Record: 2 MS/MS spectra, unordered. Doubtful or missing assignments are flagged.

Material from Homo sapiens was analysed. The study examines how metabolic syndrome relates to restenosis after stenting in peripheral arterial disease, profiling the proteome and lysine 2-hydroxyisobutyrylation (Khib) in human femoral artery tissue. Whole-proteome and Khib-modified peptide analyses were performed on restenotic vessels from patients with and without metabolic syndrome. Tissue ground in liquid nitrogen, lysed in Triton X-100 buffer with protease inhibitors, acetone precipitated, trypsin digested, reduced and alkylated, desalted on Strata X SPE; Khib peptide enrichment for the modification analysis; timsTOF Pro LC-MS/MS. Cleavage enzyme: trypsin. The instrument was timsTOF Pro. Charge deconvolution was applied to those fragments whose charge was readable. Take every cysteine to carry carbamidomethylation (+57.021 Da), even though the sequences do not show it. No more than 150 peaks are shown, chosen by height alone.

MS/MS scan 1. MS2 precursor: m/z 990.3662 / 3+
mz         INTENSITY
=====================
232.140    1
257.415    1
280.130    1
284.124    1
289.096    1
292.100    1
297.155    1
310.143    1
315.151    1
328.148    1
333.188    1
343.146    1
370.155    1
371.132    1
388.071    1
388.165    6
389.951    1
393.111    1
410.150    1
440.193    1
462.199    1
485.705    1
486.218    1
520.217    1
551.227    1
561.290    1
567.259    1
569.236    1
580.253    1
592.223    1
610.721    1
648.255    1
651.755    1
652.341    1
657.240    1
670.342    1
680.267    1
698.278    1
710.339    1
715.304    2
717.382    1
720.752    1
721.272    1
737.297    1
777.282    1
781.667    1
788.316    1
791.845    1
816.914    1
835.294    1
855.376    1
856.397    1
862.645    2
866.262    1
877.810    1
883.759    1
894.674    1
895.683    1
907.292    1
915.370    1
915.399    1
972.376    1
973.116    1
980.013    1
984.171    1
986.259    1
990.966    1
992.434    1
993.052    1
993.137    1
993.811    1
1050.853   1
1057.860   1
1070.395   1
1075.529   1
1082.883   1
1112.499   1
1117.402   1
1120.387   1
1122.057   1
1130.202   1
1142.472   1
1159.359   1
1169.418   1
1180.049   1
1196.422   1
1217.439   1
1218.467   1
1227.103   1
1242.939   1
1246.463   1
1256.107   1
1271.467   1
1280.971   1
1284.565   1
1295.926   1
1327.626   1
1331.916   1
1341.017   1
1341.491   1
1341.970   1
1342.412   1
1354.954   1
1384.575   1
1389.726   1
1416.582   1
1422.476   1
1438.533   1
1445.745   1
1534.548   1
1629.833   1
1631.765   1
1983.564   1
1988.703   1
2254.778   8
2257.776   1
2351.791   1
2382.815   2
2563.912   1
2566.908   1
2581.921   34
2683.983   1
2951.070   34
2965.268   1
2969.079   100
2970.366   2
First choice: QCVPTEPCEDAEDDCGNDFQCSTGR, carrying a sodium ion in place of a proton (+21.982 Da) at an undetermined site (prob. 40%)
Observed mass: 2968.077 Da
Assigned peaks: y2 at 232.140 | b2 at 289.096 | y3 at 333.188 | b3-H2O at 370.155 | b3 at 388.165 | y8^2+ at 485.705 | b5-NH3 at 569.236 | y5 at 580.253 | b6-NH3 at 698.278 | b6 at 715.304 | y13^2+ at 777.282 | y7 at 855.376 | y21^2+ at 1242.939 | y19 at 2254.778 | y22-H2O at 2563.912 | y22 at 2581.921 | precursor at 2969.079

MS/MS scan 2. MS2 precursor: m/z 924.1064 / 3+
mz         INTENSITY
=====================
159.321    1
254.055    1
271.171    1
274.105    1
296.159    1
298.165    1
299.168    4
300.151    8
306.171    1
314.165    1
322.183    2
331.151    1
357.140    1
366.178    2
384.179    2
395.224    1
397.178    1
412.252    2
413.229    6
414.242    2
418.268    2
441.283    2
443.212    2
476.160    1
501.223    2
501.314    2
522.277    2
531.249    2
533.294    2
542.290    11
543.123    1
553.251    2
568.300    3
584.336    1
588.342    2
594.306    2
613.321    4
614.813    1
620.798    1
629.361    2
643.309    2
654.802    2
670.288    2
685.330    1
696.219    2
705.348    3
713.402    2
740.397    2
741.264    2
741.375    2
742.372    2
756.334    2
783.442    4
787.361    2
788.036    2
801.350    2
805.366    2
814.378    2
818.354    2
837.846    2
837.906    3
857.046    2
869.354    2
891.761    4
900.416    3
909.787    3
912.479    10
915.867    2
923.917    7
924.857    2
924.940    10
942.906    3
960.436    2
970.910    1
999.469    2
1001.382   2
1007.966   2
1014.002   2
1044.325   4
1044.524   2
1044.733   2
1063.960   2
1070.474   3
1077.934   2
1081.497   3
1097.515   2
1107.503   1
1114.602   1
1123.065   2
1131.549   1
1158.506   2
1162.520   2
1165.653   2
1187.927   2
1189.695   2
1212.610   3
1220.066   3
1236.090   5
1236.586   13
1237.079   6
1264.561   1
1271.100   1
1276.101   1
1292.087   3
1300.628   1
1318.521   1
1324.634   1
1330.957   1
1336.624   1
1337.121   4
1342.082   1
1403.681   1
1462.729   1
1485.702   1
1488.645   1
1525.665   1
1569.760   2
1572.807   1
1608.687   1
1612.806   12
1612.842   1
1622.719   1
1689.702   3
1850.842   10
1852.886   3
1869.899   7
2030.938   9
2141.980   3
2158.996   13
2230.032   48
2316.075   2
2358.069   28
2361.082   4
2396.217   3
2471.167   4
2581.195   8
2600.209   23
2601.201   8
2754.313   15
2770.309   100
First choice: VAQ[Deamidated]LEAQCQEPCKDTVQ[Deamidated]IHDITGK (prob. 90%)
Explained intensity: 45% | Observed mass: 2769.297 Da
Assigned peaks: b3 at 300.151 | IHD internal at 366.178 | b4-H2O at 395.224 | y4 at 418.268 | AQ[Deamidated]LE internal at 443.212 | y5 at 533.294 | b5 at 542.290 | b6 at 613.321 | b7 at 741.375 | y7 at 783.442 | y8 at 912.479 | b10 at 1158.506 | y21^2+ at 1236.090 | y21^2+ isotope at 1236.586 | y21^2+ 2nd isotope at 1237.079 | y22-NH3^2+ at 1292.087 | y22^2+ at 1300.628 | b13-H2O at 1525.665 | y14 at 1612.806 | y16-NH3 at 1852.886 | y16 at 1869.899 | y20 at 2358.069 | y21 at 2471.167 | y22 at 2600.209 | y22 isotope at 2601.201 | precursor at 2770.309